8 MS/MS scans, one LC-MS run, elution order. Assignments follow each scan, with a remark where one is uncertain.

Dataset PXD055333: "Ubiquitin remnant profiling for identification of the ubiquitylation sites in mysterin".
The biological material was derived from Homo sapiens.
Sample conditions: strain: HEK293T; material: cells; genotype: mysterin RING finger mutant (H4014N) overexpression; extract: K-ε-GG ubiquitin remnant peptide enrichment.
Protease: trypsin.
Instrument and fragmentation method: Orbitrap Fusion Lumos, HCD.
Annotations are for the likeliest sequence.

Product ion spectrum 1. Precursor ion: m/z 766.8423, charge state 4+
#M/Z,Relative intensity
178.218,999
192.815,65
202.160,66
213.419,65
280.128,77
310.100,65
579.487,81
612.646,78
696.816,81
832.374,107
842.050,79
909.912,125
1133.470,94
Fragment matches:
  832.374 y(8)
  1133.470 y(11) +N[Deamidated]GE
  696.816 b(14)++
  909.912 b(19)++
Top candidate: GPPHSK[GG]SGGGTGEEPGSQGLN[Deamidated]GEAGPEDSTR
Chance of being right: 0.40
Other contenders: none of these - 0.60

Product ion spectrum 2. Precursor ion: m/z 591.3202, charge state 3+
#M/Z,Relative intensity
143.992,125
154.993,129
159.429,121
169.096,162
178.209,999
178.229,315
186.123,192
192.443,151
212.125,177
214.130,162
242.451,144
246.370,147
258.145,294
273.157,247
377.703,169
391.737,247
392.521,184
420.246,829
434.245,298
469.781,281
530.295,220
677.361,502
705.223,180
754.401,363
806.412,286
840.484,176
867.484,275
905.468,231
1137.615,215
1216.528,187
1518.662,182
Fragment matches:
  258.145 y(3) +PAA
  530.295 y(6) +SGK
  677.361 y(7) +F
  806.412 y(8) +E
  905.468 y(9) +V
  214.130 b(2) +GR
  754.401 b(7)
  377.703 b(7)++
  867.484 b(8) +I
  434.245 b(8)++
  273.157 int SGK
Top candidate: GRPSGK[GG]GIVEFSGKPAA
Chance of being right: 0.90

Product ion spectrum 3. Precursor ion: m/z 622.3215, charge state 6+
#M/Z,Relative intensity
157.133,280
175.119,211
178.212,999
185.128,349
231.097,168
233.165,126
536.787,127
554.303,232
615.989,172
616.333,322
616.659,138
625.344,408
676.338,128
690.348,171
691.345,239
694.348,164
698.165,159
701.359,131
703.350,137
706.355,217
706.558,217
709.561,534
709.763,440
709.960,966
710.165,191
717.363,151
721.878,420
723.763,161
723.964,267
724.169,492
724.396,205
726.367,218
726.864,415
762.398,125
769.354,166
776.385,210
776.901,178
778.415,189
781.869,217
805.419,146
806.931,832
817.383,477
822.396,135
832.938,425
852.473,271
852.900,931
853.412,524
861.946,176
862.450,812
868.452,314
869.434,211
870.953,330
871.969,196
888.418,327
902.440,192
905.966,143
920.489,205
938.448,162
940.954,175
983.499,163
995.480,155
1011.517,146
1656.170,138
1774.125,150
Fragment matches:
  175.119 y(1) +R
  694.348 y(5)
  822.396 y(6) +Q
  536.787 y(8)++ +IH
  721.878 y(10)++ +K[GG]Q
  778.415 y(11)++ +L
  806.931 y(12)++ +G
  870.953 y(13)++ +Q
  920.489 y(14)++ +V
  185.128 b(2) +LA
  676.338 y(5)-H2O
  861.946 y(13)-H2O++
  1011.517 y(16)-NH3++
  862.450 b(8)-H2O
  157.133 a(2)
Top candidate: LAAQENRPVTDHLDEQAVQGLK[GG]QIHQQLYDR picked at isotope +1
Chance of being right: 0.90

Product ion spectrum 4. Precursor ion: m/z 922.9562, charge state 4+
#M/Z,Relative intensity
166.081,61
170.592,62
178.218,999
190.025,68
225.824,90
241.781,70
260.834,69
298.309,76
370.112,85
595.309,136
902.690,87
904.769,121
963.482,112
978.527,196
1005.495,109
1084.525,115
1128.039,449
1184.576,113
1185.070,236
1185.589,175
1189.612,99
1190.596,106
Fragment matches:
  1084.525 y(17)++
  1128.039 y(18)++ +S
  1184.576 y(19)++ +L
  978.527 b(10)
  1189.612 b(12) +PN
  595.309 b(12)++
  1185.070 y(19)++ M+1
Top candidate: KPGPPVLSSDPNMLSNEEAGHHFEQMLK[GG]LSQR picked at isotope +1
Chance of being right: 0.60
Other contenders: none of these - 0.40

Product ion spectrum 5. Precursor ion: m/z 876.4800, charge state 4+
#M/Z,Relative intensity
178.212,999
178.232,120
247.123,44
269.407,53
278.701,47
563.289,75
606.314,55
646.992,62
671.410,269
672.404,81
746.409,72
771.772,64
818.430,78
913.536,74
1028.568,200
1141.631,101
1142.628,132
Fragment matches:
  671.410 y(6)
  913.536 y(8) +EL
  1028.568 y(9) +D
  1141.631 y(10) +L
  1142.628 y(10) M+1
Top candidate: LPWEQNLK[GG]DPVAVQTAKTNLLDELPQSVLK picked at isotope +1
Chance of being right: 0.30
Other contenders: LPWEQNLKDPVAVQTAK[GG]TNLLDELPQSVLK picked at isotope +1 - 0.30; none of these - 0.40
The doubt is over which residue is modified.

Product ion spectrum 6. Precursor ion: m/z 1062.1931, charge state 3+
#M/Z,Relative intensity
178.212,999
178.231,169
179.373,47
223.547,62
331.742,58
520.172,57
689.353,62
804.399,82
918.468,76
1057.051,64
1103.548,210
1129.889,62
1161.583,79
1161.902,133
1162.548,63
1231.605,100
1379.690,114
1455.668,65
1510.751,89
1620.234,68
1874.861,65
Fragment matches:
  689.353 y(7)
  804.399 y(8) +D
  1103.548 y(10) +WI
  1379.690 y(12) +YI
  1510.751 y(13) +M
  1231.605 y(21)++
Top candidate: QVYMSLPQGEK[GG]VQAMYIWIDGTGEGLR picked at isotope +1
Chance of being right: 0.60
Other contenders: none of these - 0.40

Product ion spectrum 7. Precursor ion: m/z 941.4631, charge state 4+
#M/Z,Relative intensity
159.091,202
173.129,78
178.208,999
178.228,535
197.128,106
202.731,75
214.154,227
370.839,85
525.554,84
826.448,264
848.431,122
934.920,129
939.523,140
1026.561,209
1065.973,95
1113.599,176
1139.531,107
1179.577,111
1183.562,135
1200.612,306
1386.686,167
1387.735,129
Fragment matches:
  826.448 y(7)
  939.523 y(8) +L
  1026.561 y(9) +S
  1113.599 y(10) +S
  1200.612 y(11) +S
  1386.686 y(12) +W
  1179.577 b(21)-H2O++
  214.154 a(2)
  159.091 imm(W)
Top candidate: QLPC[Carbamidomethyl]NC[Carbamidomethyl]HGSMPGK[GG]TAIELGPLWSSSLFNTGFLK picked at isotope +1
Chance of being right: 0.60
Other contenders: none of these - 0.40

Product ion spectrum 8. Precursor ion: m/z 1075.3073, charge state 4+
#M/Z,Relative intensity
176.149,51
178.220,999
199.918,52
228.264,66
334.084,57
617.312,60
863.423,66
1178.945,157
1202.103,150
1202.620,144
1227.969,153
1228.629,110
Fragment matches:
  863.423 y(8)
  1202.103 y(21)++
  617.312 b(5)
Top candidate: NFQNIFPPSATLHLSNIPPSVTVDDLK[GG]NLFIEAGC[Carbamidomethyl]SVK picked at isotope +1
Chance of being right: 0.55
Other contenders: none of these - 0.45